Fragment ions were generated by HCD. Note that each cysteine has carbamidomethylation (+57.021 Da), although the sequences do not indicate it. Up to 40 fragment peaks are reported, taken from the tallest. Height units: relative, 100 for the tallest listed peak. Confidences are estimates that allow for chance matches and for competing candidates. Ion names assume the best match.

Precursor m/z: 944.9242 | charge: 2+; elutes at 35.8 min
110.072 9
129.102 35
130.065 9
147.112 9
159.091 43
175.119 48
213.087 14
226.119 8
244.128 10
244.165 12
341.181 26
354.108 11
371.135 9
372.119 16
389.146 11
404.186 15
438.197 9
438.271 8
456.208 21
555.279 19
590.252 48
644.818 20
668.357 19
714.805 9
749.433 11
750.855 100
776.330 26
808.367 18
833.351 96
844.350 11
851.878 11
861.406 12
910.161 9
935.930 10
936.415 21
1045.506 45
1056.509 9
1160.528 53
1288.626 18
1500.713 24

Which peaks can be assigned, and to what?
159.09: immonium W, 175.12: y1, 213.09: internal DP, 244.13: internal DK, 341.18: internal PDK, 371.14: b3-H2O, 389.15: b3, 404.19: y3, 456.21: internal DPDK, 555.28: internal PDKDV, 590.25: y5, 644.82: y11++, 668.36: internal PDKDVL, 750.86: y13++, 776.33: y6, 808.37: y14++, 833.35: y7, 844.35: b7, 851.88: y15++, 935.93: parent-H2O++, 936.42: parent-NH3++, 1045.51: y9, 1056.51: b9, 1160.53: y10, 1288.63: y11, 1500.71: y13

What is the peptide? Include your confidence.
WSDPDKDVLGWGENDR (99%)

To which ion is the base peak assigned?
The signal at m/z 750.855 is annotated y13++: the last 13 residues (PDKDVLGWGENDR), charge 2+.